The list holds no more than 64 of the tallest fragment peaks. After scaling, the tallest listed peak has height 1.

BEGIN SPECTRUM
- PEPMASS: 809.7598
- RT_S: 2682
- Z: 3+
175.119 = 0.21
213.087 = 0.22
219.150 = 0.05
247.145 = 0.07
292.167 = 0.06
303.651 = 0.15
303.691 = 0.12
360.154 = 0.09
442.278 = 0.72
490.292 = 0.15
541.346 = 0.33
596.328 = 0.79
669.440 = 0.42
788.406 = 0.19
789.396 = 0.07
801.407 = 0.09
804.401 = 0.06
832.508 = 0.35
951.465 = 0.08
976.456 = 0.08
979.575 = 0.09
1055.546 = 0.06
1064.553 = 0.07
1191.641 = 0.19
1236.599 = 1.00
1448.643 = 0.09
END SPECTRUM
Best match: VFADRAQYLGDPDFYKVPVAR (confidence 0.99)
Modifications: none | Precursor error: +7.9 ppm | Share of listed intensity explained: 89% | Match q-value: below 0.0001 | Neutral mass: 2426.258 Da
Interpreted peaks: y1 175.119; int. DP 213.087; a2 219.150; b2 247.145; int. YK 292.167; int. PDF 360.154; y4 442.278; y8++ 490.292; y5 541.346; y10++ 596.328; y6 669.440; b7 788.406; y7 832.508; b8 951.465; y8 979.575; y18++ 1055.546; b9 1064.553; y10 1191.641; b11 1236.599

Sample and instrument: The origin of the sample is Burkholderia sp. H5.7(2011). Protein cleavage by trypsin. Spectra from Q Exactive.